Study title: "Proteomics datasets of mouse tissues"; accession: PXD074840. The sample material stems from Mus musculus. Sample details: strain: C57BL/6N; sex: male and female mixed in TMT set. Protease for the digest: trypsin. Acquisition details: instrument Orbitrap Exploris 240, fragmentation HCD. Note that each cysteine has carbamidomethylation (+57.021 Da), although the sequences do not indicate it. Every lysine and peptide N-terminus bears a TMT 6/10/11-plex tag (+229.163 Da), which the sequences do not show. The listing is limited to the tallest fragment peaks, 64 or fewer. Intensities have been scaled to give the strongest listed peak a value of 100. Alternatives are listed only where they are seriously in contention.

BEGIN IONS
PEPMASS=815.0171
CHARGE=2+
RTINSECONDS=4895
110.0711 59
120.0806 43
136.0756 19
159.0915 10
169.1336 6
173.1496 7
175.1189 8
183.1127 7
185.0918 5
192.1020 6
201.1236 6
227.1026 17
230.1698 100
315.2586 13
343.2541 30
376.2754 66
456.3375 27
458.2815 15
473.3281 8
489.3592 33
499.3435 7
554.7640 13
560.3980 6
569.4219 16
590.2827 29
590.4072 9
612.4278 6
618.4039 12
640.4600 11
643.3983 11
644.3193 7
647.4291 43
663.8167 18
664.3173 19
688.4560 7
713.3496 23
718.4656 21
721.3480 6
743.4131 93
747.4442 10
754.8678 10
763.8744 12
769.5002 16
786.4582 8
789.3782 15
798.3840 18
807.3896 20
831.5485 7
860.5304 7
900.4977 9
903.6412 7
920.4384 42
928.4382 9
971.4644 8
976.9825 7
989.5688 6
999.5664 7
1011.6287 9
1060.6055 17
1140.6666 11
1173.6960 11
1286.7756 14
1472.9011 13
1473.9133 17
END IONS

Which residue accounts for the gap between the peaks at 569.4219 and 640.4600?
The gap equals 71.0381 and corresponds to alanine (A), which has a residue mass of 71.0371.

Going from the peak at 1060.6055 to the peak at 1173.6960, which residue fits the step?
The spacing comes out at 113.0905. That corresponds to leucine or isoleucine (L/I), residue mass 113.0841.

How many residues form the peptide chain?
Length: 10 residues.

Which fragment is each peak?
whole tag	230.1698
a1	315.2586
b1	343.2541
y1	376.2754
b2	456.3375
y2	489.3592
b3	569.4219
y3	618.4039
b4	640.4600
y4	747.4442
b5	769.5002
y5	860.5304
y6	989.5688
b7	1011.6287
y7	1060.6055
b8	1140.6666
y8	1173.6960
y9	1286.7756

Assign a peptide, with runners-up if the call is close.
1) ILLAELEQ[Deamidated]LK, high, 99%

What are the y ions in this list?
y1, y2, y3, y4, y5, y6, y7, y8 and y9.

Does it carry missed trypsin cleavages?
None were missed.